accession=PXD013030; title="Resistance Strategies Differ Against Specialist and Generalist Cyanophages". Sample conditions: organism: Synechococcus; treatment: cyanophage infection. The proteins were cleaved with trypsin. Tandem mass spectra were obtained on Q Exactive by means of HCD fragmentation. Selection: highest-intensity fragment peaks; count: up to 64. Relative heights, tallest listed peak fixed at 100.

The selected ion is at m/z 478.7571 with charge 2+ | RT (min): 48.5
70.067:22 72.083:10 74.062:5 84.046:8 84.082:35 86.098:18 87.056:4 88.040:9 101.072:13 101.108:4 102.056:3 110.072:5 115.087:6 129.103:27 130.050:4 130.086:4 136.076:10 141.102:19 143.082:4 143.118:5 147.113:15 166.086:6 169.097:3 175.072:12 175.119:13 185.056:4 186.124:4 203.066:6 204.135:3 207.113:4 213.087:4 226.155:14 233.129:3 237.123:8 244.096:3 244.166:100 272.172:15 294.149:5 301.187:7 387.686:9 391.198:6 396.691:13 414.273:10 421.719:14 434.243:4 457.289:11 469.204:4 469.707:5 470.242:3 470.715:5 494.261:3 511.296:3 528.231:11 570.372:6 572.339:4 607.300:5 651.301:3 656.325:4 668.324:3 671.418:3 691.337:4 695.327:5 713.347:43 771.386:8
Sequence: K(cam)PDLSDPK (confidence 65%); alternatively (cam)-KPDLSDPK (confidence 25%)
Precursor neutral mass: 955.500 Da
Interpreted peaks, taking the likeliest candidate: 244.17 is y2+, 713.35 is b6+, 129.10 is y1-H2O+, 70.07 is P immonium, 86.10 is L/I immonium, 147.11 is y1+, 226.16 is y2-H2O+, 528.23 is internal PDLSD, 88.04 is D immonium, 771.39 is y7+, 101.11 is K immonium, 656.33 is y6-H2O+, 130.09 is y1-NH3+, 494.26 is b4-NH3+, 470.24 is precursor-NH3++